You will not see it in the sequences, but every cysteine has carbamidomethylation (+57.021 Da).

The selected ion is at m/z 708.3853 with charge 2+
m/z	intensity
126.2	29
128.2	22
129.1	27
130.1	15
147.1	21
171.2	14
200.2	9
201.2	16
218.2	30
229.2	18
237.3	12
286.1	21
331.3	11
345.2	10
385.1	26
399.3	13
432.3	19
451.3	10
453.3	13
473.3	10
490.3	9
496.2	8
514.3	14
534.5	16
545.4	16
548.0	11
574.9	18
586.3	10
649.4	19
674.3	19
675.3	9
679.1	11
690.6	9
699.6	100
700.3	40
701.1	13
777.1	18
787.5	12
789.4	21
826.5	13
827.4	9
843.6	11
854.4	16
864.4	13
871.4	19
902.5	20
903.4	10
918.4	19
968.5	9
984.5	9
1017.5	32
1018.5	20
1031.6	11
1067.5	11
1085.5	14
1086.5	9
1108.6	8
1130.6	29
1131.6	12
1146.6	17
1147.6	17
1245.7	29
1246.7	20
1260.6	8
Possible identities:
  [Acetyl]-KDIDDLELTLAK (confidence 80%)
Precursor neutral mass: 1414.756 Da
Matched peaks: parent-H2O++ = 699.6 | parent-NH3++ = 700.3 | y9 = 1017.5 | y2 = 218.2 | y10 = 1130.6 | y11 = 1245.7 | y1-H2O = 129.1 | b2 = 286.1 | y1 = 147.1 | y11 iso1 = 1246.7 | y8 = 902.5 | y9 iso1 = 1018.5 | b7 = 871.4 | y4 = 432.3 | y6 = 674.3 | y5 = 545.4 | y2-NH3 = 201.2 | b7-NH3 = 854.4 | b1 = 171.2 | b4 = 514.3 | b9 = 1085.5 | b3 = 399.3 | y10 iso1 = 1131.6 | y7 = 787.5 | b9-H2O = 1067.5 | y3 = 331.3 | y8 iso1 = 903.4 | b9 iso1 = 1086.5 | b8 = 984.5 | y6 iso1 = 675.3 | y2-H2O = 200.2 | b4-H2O = 496.2

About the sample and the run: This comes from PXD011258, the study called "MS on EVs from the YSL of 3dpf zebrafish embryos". This sample is of Danio rerio origin. The study characterises extracellular vesicles (exosomes) in zebrafish using CD63-pHluorin as a marker. EVs from cultured zebrafish fibroblasts were profiled first. Then EVs from dissociated 3 dpf embryos expressing CD63-pHluorin in the yolk syncytial layer were enriched by GFP-trap and compared with a background pull-down from non-expressing control embryos. Sample details: material: extracellular vesicles. The protease here was trypsin. How were the spectra acquired? On LTQ Orbitrap, using HCD. The fragment scans are low resolution (about ±0.5 m/z).